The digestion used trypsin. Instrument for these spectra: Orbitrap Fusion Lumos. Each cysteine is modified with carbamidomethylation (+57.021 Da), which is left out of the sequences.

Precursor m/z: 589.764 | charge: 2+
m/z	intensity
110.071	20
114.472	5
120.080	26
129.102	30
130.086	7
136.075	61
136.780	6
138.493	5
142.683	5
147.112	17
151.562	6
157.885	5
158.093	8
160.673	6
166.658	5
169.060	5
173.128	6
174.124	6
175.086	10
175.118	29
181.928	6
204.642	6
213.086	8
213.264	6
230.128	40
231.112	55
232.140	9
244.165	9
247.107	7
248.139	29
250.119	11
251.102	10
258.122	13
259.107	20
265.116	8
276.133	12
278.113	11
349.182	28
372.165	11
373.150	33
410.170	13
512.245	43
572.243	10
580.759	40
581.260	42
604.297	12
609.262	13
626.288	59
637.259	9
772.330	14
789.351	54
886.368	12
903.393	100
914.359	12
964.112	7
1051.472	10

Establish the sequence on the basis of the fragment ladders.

The precursor is at m/z 589.764, its charge is 2+, and its neutral mass is 1177.513 Da.

We read the y series from the C-terminus, starting from water plus a proton (19.018):
y1 175.118: +156.100 = R
y3 349.182: +174.064 = tentatively S + S
y4 512.245: +163.063 = Y
y5 626.288: +114.043 = N
y6 789.351: +163.063 = Y
y7 903.393: +114.042 = N
Spacing between the final y ion and MH+: 275.13 = a gap that fits F + Q, or K + M(+15.99) (order open)

Reading, N- to C-terminus: {275.13}NYNY{174.064}R (unresolved stretches are given as masses).

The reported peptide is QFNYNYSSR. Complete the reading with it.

275.13 = QF (calculated 275.127)
174.064 = SS (calculated 174.064)
Whole peptide: calculated 1177.515 Da, measured 1177.513.

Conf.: 0.99
Identified fragments:
120.080,Imm-F
136.075,Imm-Y
158.093,y1-NH3
175.118,y1
248.139,a2
250.119,internal-NY-CO
251.102,internal-YS
258.122,b2-H2O
259.107,b2-NH3
276.133,b2
278.113,internal-NY
349.182,y3
372.165,b3-H2O
373.150,b3-NH3
512.245,y4
580.759,precursor-H2O++
581.260,precursor-H2O++ isotope
609.262,y5-NH3
626.288,y5
772.330,y6-NH3
789.351,y6
886.368,y7-NH3
903.393,y7